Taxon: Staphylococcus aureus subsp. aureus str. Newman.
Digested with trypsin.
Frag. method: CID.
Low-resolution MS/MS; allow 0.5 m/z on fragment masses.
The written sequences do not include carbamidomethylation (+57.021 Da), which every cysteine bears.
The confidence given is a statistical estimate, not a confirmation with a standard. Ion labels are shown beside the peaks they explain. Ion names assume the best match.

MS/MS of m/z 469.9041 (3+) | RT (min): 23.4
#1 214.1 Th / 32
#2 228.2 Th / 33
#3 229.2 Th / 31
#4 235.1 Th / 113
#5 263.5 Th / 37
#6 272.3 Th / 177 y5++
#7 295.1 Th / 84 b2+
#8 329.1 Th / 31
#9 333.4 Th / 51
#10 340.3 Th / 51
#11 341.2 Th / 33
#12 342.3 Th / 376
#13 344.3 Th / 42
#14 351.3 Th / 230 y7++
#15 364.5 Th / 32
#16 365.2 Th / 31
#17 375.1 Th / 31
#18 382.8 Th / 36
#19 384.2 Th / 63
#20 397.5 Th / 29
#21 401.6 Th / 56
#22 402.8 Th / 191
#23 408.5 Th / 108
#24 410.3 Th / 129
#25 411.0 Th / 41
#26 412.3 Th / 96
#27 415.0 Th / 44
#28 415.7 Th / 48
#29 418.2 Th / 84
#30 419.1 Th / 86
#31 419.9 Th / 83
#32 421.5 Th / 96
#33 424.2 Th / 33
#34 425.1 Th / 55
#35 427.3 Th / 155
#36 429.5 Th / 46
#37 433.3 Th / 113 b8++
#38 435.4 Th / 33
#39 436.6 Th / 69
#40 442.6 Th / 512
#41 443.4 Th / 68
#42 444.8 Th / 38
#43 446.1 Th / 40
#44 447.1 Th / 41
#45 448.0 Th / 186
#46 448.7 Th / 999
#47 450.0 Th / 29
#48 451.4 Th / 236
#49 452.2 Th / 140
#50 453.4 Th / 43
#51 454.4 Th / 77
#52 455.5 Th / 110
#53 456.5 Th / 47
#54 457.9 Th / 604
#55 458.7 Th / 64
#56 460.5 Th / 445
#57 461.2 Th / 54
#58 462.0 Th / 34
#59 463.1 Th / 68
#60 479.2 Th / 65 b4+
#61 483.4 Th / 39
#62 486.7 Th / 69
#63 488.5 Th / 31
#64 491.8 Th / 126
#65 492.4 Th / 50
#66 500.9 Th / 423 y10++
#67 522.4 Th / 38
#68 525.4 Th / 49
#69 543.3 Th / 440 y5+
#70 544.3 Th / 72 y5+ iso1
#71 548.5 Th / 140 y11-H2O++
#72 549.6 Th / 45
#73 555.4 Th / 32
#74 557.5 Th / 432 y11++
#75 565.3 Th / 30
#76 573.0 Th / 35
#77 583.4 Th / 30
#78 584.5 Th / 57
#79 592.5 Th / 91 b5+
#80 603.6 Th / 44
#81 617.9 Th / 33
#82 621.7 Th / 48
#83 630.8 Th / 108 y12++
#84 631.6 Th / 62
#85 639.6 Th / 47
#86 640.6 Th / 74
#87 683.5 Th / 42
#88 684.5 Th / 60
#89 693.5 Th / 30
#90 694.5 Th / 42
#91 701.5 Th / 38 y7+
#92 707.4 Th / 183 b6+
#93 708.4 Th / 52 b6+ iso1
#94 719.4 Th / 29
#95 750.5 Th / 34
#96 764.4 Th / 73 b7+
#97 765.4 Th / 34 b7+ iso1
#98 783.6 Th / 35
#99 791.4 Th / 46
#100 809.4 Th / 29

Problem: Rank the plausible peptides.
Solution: M[Oxidation]M[Oxidation]IALDGTPNKGK, 95%

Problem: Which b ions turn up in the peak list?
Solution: b2, b4, b5, b6, b7 and b8.

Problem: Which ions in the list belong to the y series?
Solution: y5, y7, y10, y11 and y12.

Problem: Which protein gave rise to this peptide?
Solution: Enolase (eno, A6QF85), residues 95 to 107.